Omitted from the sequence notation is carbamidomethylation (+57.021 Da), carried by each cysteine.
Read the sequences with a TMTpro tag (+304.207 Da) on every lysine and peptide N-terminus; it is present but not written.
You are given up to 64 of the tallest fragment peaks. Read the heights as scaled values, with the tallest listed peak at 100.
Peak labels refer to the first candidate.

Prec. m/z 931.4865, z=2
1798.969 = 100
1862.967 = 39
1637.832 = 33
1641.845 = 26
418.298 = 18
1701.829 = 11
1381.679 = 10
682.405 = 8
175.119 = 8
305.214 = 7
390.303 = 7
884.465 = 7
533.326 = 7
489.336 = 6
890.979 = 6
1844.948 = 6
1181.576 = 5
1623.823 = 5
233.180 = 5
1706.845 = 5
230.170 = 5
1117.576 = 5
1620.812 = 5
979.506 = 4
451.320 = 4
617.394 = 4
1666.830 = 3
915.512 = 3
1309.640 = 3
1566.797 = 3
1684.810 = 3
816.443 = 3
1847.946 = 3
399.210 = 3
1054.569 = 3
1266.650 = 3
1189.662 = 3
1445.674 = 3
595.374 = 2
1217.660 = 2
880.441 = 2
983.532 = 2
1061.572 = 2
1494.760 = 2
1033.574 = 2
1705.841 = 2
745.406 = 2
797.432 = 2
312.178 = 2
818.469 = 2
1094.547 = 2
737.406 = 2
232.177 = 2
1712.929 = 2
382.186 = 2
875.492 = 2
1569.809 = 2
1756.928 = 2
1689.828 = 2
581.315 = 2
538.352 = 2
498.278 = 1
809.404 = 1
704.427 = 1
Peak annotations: 175.119 is y1, 312.178 is y2, 399.210 is y3, 498.278 is y4, 418.298 is b1, 489.336 is b2, 617.394 is b3, 704.427 is b4, 818.469 is b5, 875.492 is b6, 1061.572 is b7, 1217.660 is b9, 382.186 is y3-NH3, 581.315 is y5-CH4SO, 737.406 is y7-CH4SO, 1094.547 is y10-CH4SO, 1181.576 is y11-CH4SO, 1309.640 is y12-CH4SO, 390.303 is a1, 1033.574 is a7, 1189.662 is a9, 305.214 is tag ion
Leading candidate: LAQSNGWGVM[Oxidation]VSHR (90%)
Modified residues: oxidation on M10; Chemical formula: C74[13C]7H129N23[15N]2O23S; Bonds covered: 12 of 13; Observed mass: 1860.958 Da; Order taken from the database: G8-V9

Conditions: organism=Python bivittatus. The proteins underwent trypsin digestion. MS instrument: Q Exactive HF-X. Fragment peaks have been charge-reduced to 1+ wherever their charge could be determined.